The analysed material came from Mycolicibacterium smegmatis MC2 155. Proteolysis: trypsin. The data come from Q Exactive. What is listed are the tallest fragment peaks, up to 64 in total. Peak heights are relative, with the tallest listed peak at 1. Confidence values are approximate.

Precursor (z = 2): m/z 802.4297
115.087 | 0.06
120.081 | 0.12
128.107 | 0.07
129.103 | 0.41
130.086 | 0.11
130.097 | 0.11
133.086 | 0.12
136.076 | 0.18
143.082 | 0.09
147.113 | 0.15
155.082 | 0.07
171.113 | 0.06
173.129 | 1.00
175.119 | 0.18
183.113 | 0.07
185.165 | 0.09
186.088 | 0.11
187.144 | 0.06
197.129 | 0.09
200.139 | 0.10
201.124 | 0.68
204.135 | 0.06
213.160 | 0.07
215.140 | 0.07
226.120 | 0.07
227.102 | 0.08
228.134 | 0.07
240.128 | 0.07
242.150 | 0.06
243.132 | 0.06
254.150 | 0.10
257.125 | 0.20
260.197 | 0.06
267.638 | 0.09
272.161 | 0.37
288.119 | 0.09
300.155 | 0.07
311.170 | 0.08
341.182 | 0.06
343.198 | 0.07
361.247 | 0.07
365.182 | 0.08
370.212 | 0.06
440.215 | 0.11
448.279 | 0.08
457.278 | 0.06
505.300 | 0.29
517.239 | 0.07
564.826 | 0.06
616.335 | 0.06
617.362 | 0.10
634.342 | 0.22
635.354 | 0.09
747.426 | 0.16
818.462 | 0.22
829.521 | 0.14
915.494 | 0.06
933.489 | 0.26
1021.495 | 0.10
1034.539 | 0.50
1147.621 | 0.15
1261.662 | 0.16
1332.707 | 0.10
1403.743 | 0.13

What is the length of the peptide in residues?
16 residues in total.

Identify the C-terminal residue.
Lysine (K).

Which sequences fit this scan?
TVAANLTDALEGSTLK
ID confidence: very strong, 99%

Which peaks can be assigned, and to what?
int AA-CO: 115.087
y1-H2O: 129.103
y1-NH3: 130.086
int AA: 143.082
y1: 147.113
int VA: 171.113
a2: 173.129
b2-H2O: 183.113
int AN: 186.088
int LT-CO: 187.144
int LT-H2O: 197.129
int NL-CO: 200.139
b2: 201.124
int LT: 215.140
int NL: 228.134
int VAA: 242.150
int LE: 243.132
b3-H2O: 254.150
int AAN: 257.125
y2: 260.197
b3: 272.161
int TDA: 288.119
int DAL: 300.155
b4: 343.198
y3: 361.247
int AANL: 370.212
b5-NH3: 440.215
y4: 448.279
y5: 505.300
y6-H2O: 616.335
y6: 634.342
y7: 747.426
y8: 818.462
y9: 933.489
y10: 1034.539
y11: 1147.621
y12: 1261.662
y13: 1332.707
y14: 1403.743

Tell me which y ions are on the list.
y1, y2, y3, y4, y5, y6, y7, y8, y9, y10, y11, y12, y13 and y14.